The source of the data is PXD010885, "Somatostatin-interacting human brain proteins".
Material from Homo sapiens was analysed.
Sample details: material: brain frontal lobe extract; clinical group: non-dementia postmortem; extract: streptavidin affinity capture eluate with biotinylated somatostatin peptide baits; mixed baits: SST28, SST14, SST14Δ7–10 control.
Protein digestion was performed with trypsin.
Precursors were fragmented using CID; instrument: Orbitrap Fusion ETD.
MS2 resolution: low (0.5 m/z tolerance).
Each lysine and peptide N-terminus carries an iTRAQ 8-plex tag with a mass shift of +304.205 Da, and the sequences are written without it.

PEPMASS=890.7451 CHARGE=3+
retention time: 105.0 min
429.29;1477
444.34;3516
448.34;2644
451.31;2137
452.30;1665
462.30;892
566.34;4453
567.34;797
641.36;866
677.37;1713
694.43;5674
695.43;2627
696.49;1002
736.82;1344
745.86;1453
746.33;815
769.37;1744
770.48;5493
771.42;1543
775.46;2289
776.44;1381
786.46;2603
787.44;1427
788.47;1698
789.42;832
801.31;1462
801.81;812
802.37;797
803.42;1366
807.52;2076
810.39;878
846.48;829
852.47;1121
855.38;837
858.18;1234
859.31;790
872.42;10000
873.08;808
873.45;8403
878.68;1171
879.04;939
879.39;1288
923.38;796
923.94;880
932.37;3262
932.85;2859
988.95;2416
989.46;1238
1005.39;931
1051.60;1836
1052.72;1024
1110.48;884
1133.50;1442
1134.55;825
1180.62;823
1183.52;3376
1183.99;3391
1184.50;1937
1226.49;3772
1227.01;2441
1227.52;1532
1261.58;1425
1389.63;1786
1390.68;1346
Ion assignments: 451.31 y1, 566.34 y2, 567.34 y2 isotope, 641.36 y8^2+, 677.37 y3-NH3, 694.43 y3, 736.82 b9-H2O^2+, 745.86 b9^2+, 769.37 y10^2+, 807.52 y4, 810.39 b10^2+, 858.18 p-H3PO4^3+, 923.38 b12-H2O^2+, 932.37 b12^2+, 988.95 b13^2+, 1005.39 b5, 1051.60 y6, 1052.72 y6 isotope, 1110.48 b15^2+ or y15^2+, 1133.50 b6, 1134.55 b6 isotope, 1180.62 y7, 1261.58 b7, 1389.63 b8, 1390.68 b8 isotope
Call: FQS[Phospho]EEQQQTEDELQDK (95%)
PTMs: phosphorylation on S3
Monoisotopic mass: 2669.2319 Da
Precursor mass error: -6.9 ppm
Cleavages seen: 10 of 15
Protein: Beta-casein (CSN2, P02666)
Location: 48-63
Measured neutral mass: 2669.213 Da